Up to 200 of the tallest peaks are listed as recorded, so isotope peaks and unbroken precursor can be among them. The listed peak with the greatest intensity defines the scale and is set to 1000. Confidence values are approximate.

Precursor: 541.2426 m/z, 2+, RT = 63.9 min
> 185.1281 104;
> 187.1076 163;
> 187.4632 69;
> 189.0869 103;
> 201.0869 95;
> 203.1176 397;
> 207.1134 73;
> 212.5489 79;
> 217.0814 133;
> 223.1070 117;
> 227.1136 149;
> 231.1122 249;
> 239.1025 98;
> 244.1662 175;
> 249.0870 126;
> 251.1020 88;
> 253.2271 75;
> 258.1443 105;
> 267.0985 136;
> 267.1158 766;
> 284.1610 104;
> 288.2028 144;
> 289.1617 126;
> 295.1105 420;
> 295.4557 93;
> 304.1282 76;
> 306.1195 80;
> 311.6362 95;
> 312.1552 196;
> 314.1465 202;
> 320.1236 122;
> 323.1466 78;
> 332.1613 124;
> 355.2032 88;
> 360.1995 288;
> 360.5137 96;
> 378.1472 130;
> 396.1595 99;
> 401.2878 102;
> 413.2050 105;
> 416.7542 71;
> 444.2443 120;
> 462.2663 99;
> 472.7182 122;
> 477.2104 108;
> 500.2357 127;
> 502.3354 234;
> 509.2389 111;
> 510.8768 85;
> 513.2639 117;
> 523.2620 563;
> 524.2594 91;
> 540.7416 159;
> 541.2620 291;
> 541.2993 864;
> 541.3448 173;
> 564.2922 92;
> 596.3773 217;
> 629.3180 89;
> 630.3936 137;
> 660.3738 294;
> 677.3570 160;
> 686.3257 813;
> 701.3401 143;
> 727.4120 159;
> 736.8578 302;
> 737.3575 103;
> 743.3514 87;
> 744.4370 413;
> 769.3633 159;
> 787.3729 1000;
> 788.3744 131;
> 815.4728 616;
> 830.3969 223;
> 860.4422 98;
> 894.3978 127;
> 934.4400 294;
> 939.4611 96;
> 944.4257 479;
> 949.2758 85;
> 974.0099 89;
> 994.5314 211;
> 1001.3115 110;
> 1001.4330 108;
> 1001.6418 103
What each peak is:
* 289.16 = y2
* 360.20 = y3
* 523.26 = y4
* 686.33 = y5
* 787.37 = y6
* 934.44 = y7
* 295.11 = b2
* 396.16 = b3
* 769.36 = y6-H2O
* 231.11 = b2-CH4SO
* 332.16 = b3-CH4SO
* 378.15 = b3-H2O
* 267.12 = a2
* 509.24 = parent-CH4SO++
* 788.37 = y6 M+1
Putative peptide: M(+15.99)FTYYANR [confident]
Modified residues: oxidation on M1; Theoretical neutral mass: 1080.4699 Da; Mass error: +0.7 ppm; Explained intensity: 32%; Protein match: Muramoyltetrapeptide carboxypeptidase, putative (CT2236, Q8KAC7); Species: Chlorobaculum tepidum; Precursor neutral mass: 1080.471 Da

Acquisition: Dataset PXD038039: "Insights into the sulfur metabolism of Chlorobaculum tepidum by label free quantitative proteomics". Derived from Chlorobaculum tepidum TLS. Label-free proteomics of the green sulfur bacterium Chlorobaculum tepidum at different metabolic states: sulfur production (10 h), start (20 h) and end (40 h) of sulfur consumption after incubation. Whole cell lysates and purified extracellular sulfur globules were analysed. The peptides result from digestion with trypsin. Fragment ions were generated by HCD.